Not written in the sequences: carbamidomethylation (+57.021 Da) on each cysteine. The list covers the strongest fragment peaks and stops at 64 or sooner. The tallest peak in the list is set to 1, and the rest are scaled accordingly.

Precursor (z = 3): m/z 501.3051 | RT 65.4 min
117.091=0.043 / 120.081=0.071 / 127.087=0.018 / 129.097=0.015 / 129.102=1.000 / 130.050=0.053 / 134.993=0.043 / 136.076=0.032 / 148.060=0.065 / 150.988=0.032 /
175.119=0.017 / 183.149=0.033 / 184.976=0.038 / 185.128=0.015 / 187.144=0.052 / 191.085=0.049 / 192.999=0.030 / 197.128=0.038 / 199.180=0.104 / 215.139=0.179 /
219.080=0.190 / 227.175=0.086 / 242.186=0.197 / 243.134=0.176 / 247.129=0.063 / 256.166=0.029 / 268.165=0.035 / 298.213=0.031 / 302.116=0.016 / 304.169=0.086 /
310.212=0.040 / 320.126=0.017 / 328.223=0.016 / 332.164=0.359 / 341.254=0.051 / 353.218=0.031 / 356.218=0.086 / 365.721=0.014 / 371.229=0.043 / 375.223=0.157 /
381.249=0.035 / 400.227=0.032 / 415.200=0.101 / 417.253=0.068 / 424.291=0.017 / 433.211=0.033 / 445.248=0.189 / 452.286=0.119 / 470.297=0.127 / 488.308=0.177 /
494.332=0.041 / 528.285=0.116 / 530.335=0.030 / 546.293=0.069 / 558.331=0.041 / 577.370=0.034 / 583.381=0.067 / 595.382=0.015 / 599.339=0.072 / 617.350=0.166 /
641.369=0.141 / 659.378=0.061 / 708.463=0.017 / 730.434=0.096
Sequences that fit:
1. M(+15.99)ALILTLLEIKVE | secure
Mods: oxidation on M1
Precursor error: +6.5 ppm
Explained intensity: 50%
Bonds covered: 12 of 12
From protein: Aspartate carbamoyltransferase (pyrB, A0AAQ2UB41)
Position in protein: 294-306
Taxon: Roseburia intestinalis
Neutral mass: 1500.893 Da
Residues the ladder does not order: none
Annotated peaks:
  130.050 y1-H2O
  148.060 y1
  191.085 a2
  219.080 b2
  247.129 y2
  268.165 b3-CH4SO
  298.213 internal ALI
  304.169 a3
  310.212 internal ILT-H2O
  328.223 internal ILT
  332.164 b3
  341.254 internal IKV
  353.218 internal EIK-H2O
  356.218 internal LLE
  365.721 y6++
  371.229 internal EIK
  375.223 y3
  381.249 b4-CH4SO
  417.253 a4
  445.248 b4
  452.286 y12+++
  470.297 y4-H2O
  488.308 y4
  494.332 b5-CH4SO
  530.335 a5
  558.331 b5
  595.382 b6-CH4SO
  599.339 y5-H2O
  617.350 y5
  641.369 b6-H2O
  659.378 b6
  708.463 b7-CH4SO
  730.434 y6

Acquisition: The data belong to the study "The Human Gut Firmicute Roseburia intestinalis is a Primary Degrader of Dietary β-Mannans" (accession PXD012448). Sampled organism(s): Roseburia intestinalis L1-82. Mid-exponential cultures; bead-beating lysis, TCA precipitation, SDS-PAGE cut into five slices, in-gel tryptic digestion, C18 ZipTip desalting; nanoLC-MS/MS on Q Exactive; MaxQuant label-free quantification. Experimental condition: strain: L1-82; genome: PRJNA30005; medium: YCFA with 0.5% glucose; time: mid-exponential phase. Peptides were produced with trypsin as the protease. Peptides were fragmented with HCD and the spectra were recorded on Q Exactive.